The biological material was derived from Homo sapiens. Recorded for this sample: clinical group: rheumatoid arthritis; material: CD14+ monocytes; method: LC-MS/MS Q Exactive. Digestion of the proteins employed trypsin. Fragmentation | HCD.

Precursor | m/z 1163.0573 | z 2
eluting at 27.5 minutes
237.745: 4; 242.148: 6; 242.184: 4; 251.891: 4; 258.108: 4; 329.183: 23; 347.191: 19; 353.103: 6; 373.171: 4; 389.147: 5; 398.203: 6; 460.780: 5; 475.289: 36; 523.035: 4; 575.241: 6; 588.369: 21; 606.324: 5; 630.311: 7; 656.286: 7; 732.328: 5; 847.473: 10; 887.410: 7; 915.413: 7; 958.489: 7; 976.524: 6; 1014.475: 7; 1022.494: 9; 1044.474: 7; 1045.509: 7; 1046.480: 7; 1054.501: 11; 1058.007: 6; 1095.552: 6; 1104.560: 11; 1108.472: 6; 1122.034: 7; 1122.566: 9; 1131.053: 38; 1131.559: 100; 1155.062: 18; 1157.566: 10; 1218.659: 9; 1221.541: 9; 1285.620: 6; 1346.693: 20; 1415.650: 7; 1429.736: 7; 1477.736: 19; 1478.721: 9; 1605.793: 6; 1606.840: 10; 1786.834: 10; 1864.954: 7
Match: AM[Oxidation]KDEEKMEIQEMQLKEAK (0.50); alternatively AM[Oxidation]KDEEKMELQEMQLKEAK (0.50)
Mass alone cannot separate the I and L versions.
Precursor neutral mass: 2324.100 Da
Explained peaks (first sequence):
347.191 y(3)
475.289 y(4)
588.369 y(5)
847.473 y(7)
976.524 y(8)
1104.560 y(9)
1346.693 y(11)
1477.736 y(12)
1108.472 b(9)
1221.541 b(10)
1054.501 b(17)(2+)
329.183 y(3)-18
958.489 y(8)-18
1045.509 y(17)-17(2+)
398.203 b(4)-64
656.286 b(6)-64
1786.834 b(15)-64
1131.053 precursor-64(2+)
373.171 internal KDE
389.147 internal QEM
1131.559 precursor-64(2+) isotope